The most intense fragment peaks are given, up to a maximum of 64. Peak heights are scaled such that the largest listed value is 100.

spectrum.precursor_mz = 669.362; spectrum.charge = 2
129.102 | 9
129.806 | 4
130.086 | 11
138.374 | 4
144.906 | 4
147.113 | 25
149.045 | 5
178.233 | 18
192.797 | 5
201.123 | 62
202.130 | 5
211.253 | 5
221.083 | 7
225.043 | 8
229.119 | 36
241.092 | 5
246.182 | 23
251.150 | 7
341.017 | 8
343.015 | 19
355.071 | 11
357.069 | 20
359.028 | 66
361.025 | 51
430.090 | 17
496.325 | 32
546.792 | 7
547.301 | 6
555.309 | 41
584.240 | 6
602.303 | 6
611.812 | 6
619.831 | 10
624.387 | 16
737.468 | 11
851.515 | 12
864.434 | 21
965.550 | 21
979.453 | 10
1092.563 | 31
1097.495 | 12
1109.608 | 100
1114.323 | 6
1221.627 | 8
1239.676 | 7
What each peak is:
129.10	y1-H2O
130.09	y1-NH3
147.11	y1
201.12	a2
229.12	b2
246.18	y2
251.15	int. HI
496.33	y4
546.79	y10-NH3^2+
555.31	y10^2+
619.83	y11^2+
624.39	y5
737.47	y6
851.52	y7
965.55	y8
979.45	b9
1109.61	y10
1221.63	y11-NH3
Candidates: {"VEGSNNLQHIVK": "high, 99%"}
Mods: none
Elemental formula: C57H96N18O19
Calculated monoisotopic mass: 1336.7099 Da
Matched intensity: 55%
Bonds covered: 10 of 11
Precursor neutral mass: 1336.709 Da
Residues the ladder does not order: G3-S4

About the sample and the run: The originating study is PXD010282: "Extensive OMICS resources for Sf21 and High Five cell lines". Species listed for the study: Spodoptera frugiperda and Trichoplusia ni. Proteins were proteolysed with trypsin. The software merged each recognised isotope cluster into one peak at charge 1.